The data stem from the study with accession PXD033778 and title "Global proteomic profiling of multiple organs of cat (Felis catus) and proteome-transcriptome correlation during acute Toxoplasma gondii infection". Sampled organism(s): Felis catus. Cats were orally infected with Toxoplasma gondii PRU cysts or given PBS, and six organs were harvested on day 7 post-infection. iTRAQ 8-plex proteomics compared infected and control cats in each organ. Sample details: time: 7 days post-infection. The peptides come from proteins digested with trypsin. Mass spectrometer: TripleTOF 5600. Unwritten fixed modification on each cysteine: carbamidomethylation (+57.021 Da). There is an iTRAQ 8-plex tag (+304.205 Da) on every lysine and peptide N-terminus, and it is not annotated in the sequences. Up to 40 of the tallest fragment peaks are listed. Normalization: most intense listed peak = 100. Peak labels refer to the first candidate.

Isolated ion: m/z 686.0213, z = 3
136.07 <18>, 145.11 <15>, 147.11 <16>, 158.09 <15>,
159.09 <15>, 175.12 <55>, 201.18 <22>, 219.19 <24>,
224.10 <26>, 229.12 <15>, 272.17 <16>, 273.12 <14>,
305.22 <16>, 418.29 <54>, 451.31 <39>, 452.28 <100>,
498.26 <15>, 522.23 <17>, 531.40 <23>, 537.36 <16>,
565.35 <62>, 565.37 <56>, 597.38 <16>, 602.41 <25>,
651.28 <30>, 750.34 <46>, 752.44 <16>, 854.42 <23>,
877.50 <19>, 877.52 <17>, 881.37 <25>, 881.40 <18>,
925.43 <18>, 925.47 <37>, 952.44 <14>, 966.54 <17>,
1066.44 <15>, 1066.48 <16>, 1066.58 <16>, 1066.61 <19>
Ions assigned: 175.12 -> y1, 522.23 -> y4, 651.28 -> y5, 750.34 -> y6, 881.40 -> y7, 952.44 -> y8, 1066.48 -> y9, 452.28 -> b1, 565.37 -> b2, 877.52 -> b6, 158.09 -> y1-NH3, 273.12 -> y2-NH3, 537.36 -> a2, 305.22 -> tag ion
Peptide: FIPGSALNAMVETMDR
Chance of being right: 99%
Modified residues: only the fixed ones | Backbone bonds with an ion: 10 of 15 | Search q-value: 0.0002 | Protein's organism: Felis catus | Precursor neutral mass: 2055.042 Da | Order not fixed by the main ion series: P3-A6, T13-D15